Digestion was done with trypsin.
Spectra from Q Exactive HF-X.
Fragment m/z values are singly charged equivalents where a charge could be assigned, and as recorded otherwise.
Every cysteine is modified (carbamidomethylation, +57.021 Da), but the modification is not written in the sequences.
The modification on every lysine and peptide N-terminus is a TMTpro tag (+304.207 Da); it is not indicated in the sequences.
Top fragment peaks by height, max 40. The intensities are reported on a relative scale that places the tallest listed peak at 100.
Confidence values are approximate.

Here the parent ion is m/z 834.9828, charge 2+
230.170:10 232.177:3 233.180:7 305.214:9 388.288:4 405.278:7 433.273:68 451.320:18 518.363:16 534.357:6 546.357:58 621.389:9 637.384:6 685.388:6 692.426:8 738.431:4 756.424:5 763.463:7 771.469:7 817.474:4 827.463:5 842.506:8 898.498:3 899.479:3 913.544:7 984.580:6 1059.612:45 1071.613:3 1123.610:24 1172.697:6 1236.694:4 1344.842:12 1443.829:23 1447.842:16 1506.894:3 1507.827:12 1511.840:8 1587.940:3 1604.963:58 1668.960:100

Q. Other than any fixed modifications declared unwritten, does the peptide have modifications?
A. Yes, it carries oxidation on M9.

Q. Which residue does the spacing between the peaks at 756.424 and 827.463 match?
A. That is a gap of 71.039, so it matches alanine (A) (residue mass 71.037).

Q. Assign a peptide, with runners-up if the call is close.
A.
#1 QIPQAAASM[Oxidation]K	0.99

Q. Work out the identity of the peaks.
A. parent = 1668.96; b1 = 433.27; b2 = 546.36; y8-CH4SO = 1059.61; y8 = 1123.61; y1 = 451.32; a2 = 518.36; y3-CH4SO = 621.39; cleaved tag = 305.21; y4-CH4SO = 692.43; b5 = 842.51; b4 = 771.47; a1 = 405.28; b6 = 913.54; y5-CH4SO = 763.46; y2-CH4SO = 534.36; y3 = 685.39; b7 = 984.58; y9-CH4SO = 1172.70; y4 = 756.42; y5 = 827.46; y9 = 1236.69; y6 = 898.50; b8 = 1071.61

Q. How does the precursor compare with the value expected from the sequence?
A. That is an error of -0.9 ppm, since the calculated m/z is 834.9836.

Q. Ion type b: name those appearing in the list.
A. b1, b2, b4, b5, b6, b7 and b8.

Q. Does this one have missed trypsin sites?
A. Zero missed sites.

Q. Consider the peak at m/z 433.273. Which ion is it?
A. m/z: 433.273 | Ion: b1 | Description: the first residue (Q), charge 1+